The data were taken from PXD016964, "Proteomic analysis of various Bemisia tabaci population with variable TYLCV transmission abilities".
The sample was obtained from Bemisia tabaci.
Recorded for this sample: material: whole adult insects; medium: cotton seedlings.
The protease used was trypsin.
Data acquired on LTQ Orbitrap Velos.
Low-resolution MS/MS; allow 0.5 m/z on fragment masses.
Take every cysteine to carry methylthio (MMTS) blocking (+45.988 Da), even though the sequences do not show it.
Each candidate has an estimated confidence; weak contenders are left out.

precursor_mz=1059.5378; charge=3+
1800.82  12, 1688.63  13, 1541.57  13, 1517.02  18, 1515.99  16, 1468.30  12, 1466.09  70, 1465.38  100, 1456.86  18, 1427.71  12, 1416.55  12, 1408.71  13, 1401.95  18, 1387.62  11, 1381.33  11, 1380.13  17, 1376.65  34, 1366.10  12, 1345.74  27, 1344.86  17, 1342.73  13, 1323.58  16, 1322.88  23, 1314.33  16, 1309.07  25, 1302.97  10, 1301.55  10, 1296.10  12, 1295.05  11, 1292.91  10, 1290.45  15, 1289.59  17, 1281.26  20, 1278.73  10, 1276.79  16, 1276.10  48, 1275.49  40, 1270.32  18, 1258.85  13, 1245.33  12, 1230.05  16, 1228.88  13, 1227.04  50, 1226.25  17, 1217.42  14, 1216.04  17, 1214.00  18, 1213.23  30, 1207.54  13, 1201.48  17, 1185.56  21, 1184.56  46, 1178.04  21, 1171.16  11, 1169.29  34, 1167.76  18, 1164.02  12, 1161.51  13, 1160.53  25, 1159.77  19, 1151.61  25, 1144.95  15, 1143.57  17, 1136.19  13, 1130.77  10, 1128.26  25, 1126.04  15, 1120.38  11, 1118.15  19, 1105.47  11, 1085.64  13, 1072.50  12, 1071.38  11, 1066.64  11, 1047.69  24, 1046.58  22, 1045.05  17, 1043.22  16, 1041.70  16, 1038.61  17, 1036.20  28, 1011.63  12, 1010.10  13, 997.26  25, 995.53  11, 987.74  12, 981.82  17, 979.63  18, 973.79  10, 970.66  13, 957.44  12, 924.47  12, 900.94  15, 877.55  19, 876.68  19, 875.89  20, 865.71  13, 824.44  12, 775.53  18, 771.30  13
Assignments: 775.53 (y7), 1046.58 (y10 +GLT), 1160.53 (y11 +N), 1376.65 (y13 +SE), 997.26 (y18++), 1118.15 (y20++ +EL), 1071.38 (b9), 1184.56 (b10 +L), 1427.71 (b12 +DQ), 1800.82 (b15 +LFL), 900.94 (b15++), 1322.88 (b23++), 1380.13 (b24++ +D), 1408.71 (b25++ +G), 1465.38 (b26++ +L), 1515.99 (b27++ +T), 924.47 (b8-H2O), 1289.59 (y12 or y23++), 1161.51 (y11 isotope), 1185.56 (b10 isotope)
Proposed peptide: IENLEELTELDQLFLSENGLTEIDGLTK
Assignment confidence: good
Explained intensity: 25%; Bonds covered: 13 of 27; Source protein: Dynein axonemal assembly factor 1 homolog (BEMITA_LOCUS11245, A0A9P0CFT5); Taxon: Bemisia tabaci; Precursor neutral mass: 3175.592 Da; Stretches of unproven order: I1-T8, D11-Q12, L13-L15, S16-E17, G19-T21, E22-I23